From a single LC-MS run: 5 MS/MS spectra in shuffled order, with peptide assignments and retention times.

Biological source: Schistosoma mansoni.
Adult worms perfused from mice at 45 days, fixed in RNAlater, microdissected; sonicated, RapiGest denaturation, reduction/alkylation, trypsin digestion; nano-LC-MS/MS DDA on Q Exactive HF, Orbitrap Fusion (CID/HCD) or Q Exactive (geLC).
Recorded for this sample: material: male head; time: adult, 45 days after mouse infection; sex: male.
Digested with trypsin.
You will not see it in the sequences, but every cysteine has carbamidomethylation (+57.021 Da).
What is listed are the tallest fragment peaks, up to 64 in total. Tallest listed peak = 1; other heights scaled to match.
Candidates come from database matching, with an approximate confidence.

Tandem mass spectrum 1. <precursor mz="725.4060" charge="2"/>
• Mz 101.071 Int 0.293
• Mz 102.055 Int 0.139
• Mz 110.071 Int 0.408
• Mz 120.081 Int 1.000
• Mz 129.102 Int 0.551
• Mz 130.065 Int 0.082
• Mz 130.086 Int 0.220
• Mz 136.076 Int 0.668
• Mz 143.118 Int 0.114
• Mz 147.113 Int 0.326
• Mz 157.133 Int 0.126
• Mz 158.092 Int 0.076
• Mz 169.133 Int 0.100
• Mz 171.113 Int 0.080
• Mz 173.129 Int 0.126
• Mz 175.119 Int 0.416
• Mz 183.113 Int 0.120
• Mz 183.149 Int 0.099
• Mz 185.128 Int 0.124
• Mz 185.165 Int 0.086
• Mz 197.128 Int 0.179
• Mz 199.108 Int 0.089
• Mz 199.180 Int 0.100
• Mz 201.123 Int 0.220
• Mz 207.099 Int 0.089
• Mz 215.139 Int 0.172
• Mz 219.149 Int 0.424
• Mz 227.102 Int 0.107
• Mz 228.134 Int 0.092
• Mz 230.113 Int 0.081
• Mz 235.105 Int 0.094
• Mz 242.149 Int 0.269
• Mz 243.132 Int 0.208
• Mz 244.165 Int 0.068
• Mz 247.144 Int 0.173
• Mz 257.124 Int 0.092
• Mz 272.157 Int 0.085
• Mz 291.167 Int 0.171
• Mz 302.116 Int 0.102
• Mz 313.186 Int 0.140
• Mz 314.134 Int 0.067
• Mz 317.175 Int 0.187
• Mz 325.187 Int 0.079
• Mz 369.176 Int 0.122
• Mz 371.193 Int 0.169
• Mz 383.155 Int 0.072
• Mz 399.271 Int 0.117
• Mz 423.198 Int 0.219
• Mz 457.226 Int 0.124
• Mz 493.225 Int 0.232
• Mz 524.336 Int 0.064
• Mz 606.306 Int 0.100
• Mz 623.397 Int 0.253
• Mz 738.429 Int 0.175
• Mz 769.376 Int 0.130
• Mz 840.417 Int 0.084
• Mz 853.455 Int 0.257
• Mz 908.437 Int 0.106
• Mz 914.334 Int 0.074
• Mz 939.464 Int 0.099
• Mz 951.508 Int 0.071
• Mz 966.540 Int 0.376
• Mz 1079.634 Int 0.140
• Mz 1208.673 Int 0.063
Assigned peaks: y1 175.119 | y4 524.336 | y5 623.397 | y6 738.429 | y7 853.455 | y8 966.540 | y9 1079.634 | y10 1208.673 | b3 242.149 | b4 371.193 | y1-NH3 158.092 | a2 101.071 | imm E 102.055 | imm H 110.071
Candidate: GAIEIIN(deam)DVHLVR (almost certain)
Eluted at 120.8 min

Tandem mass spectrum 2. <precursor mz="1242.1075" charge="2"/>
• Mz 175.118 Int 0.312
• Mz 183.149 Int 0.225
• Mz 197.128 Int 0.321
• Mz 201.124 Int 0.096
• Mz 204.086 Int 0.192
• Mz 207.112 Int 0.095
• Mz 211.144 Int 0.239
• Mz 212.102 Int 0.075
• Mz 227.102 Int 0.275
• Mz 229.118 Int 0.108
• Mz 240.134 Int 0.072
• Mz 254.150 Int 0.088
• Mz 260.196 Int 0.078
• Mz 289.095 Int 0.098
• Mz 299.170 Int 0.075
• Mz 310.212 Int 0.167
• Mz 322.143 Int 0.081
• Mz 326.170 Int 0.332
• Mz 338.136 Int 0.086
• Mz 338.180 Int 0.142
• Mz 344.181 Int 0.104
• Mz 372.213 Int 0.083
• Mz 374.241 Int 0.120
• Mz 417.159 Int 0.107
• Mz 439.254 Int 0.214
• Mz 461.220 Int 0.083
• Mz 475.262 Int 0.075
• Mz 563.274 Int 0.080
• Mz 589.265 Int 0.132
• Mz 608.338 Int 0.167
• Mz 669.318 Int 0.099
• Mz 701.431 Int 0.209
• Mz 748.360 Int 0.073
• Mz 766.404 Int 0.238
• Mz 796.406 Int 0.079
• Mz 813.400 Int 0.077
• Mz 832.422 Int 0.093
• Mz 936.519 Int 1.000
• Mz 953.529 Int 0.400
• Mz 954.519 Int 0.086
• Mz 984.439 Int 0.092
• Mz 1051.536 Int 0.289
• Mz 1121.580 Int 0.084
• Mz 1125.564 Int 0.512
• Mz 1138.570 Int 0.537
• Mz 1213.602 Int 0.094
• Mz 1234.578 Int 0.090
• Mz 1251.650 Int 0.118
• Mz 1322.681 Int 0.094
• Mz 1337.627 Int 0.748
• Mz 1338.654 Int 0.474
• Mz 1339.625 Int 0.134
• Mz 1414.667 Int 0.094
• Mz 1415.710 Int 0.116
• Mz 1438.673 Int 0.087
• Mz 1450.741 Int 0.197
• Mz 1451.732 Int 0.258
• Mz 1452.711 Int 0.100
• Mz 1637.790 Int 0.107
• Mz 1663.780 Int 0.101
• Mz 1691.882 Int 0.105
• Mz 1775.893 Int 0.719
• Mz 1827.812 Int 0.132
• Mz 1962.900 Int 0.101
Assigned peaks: y2 260.196 | y3 374.241 | y5 608.338 | y7 766.404 | y9 936.519 | y10 1051.536 | y11 1138.570 | y12 1251.650 | y13 1322.681 | y14 1450.741 | y16 1691.882 | b20 1962.900 | b14-H2O 1414.667 | y14 iso1 1451.732
Candidate: SGSICASELQQALSN(deam)GLGTSFNIK (almost certain)
Eluted at 166.0 min

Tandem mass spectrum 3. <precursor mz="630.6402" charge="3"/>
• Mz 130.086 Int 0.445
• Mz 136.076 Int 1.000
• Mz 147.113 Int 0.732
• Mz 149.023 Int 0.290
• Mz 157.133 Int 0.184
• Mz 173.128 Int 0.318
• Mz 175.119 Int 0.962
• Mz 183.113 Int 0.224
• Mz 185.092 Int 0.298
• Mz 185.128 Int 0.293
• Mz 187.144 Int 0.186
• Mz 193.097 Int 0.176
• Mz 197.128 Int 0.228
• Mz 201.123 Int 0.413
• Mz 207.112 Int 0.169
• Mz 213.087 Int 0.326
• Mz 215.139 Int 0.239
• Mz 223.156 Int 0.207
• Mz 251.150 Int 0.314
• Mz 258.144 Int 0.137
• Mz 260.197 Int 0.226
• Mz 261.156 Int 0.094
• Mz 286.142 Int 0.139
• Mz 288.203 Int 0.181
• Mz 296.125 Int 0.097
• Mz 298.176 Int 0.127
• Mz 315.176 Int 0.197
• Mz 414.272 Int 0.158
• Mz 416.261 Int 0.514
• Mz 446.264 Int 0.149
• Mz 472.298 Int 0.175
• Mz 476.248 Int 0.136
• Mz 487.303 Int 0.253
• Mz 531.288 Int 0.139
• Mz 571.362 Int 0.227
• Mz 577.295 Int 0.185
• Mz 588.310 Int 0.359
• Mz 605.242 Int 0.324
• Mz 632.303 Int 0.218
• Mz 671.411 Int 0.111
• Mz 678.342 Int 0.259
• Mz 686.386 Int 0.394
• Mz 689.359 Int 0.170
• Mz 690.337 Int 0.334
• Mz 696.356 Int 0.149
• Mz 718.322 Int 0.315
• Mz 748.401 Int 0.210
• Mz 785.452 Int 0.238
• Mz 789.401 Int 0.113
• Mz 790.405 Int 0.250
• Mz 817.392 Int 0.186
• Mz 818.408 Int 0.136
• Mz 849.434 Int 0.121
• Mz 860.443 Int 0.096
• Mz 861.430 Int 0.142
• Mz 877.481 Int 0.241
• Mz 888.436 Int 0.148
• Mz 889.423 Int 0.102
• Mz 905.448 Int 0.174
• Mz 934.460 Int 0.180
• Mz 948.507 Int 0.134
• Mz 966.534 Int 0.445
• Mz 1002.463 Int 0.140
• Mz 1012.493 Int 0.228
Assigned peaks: y1 175.119 | y2 288.203 | y4 416.261 | y5 531.288 | y6 588.310 | y7 689.359 | y8 790.405 | b6 605.242 | b7 718.322 | b8 817.392 | b9 888.436 | y6-NH3²⁺ 286.142 | a8 789.401 | a9 860.443
Candidate: SGDAHHLVAPDTTGN(deam)GALR (almost certain)
Eluted at 47.1 min

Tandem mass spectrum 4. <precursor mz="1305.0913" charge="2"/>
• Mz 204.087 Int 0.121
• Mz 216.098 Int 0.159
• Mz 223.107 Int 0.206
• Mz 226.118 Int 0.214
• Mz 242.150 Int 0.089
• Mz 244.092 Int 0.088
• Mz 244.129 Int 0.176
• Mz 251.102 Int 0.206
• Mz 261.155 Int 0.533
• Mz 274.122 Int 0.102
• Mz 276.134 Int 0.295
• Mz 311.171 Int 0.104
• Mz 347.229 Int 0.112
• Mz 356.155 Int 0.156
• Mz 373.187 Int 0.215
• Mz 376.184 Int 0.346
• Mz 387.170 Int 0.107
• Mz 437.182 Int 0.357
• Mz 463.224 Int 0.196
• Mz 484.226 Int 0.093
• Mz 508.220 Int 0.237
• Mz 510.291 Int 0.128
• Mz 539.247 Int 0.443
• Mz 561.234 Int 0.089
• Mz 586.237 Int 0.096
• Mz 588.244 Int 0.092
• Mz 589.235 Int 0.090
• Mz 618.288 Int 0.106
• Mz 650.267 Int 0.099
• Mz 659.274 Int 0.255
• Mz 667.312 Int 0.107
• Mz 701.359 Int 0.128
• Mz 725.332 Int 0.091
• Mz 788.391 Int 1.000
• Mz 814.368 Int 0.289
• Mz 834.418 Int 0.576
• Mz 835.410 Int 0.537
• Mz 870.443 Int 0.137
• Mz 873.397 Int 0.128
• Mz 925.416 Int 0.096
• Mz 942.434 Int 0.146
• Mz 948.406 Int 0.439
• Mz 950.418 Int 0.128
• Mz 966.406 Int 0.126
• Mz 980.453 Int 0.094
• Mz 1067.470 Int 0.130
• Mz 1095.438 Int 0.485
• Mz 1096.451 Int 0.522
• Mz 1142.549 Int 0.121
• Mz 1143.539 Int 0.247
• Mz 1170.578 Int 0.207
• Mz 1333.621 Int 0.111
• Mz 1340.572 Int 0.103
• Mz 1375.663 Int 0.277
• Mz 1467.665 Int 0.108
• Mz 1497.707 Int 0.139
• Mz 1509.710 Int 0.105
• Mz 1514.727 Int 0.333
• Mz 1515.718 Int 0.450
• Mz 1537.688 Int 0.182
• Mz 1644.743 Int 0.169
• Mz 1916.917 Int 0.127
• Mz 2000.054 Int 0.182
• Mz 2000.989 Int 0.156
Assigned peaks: y2 261.155 | y3 376.184 | y4 539.247 | y5 667.312 | y6 814.368 | y7 942.434 | y9 1142.549 | y12 1514.727 | b2 251.102 | b3 437.182 | b4 508.220 | b8 966.406 | y2-NH3 244.129 | y7-NH3 925.416 | y12-NH3 1497.707 | b8-H2O 948.406 | a2 223.107 | PFQ internal 373.187 | PFQSIQ internal 701.359 | y12 iso1 1515.718
Candidate: SYWASFSHEPFQSIQFQYDNK (almost certain)
Eluted at 151.8 min

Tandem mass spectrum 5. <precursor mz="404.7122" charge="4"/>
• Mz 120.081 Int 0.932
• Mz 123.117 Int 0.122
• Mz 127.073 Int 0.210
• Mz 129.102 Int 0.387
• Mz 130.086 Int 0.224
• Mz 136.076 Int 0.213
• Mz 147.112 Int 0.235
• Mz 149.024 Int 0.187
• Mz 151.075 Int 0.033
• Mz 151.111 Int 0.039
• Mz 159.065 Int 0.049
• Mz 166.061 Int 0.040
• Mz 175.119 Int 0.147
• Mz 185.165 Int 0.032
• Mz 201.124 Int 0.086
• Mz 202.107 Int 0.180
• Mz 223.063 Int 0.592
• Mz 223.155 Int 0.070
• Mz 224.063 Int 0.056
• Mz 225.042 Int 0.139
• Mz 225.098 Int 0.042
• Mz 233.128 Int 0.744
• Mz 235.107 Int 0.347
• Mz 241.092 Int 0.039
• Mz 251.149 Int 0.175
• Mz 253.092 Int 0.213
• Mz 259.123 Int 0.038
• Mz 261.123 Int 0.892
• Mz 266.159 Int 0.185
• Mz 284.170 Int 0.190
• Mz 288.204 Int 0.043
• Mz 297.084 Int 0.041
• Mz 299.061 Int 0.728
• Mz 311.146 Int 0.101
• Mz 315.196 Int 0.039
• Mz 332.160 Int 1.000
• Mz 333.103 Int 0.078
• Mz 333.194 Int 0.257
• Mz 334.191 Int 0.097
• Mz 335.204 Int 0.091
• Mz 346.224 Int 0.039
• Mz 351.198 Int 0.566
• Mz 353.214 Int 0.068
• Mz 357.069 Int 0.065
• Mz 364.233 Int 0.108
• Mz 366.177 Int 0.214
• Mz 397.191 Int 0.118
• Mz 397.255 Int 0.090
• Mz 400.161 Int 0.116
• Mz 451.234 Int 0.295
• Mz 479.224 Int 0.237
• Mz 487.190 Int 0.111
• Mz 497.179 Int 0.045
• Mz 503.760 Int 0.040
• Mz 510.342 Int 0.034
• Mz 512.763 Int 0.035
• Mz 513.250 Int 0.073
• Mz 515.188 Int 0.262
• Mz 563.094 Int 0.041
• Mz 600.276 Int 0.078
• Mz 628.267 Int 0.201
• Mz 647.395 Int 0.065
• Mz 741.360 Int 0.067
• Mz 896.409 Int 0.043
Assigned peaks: y1 147.112 | y2 284.170 | y3 397.255 | y4 510.342 | y5 647.395 | y8²⁺ 512.763 | b2 261.123 | b3 332.160 | b4 479.224 | y1-H2O 129.102 | y1-NH3 130.086 | y2-H2O 266.159 | y8-H2O²⁺ 503.760 | a2 233.128 | a4 451.234 | HII internal 364.233 | DHI internal 366.177 | FDH internal 400.161 | DFDH internal 515.188 | imm F 120.081 | imm Y 136.076
Candidate: PYAFLDFDHIIHK (almost certain)
Eluted at 130.8 min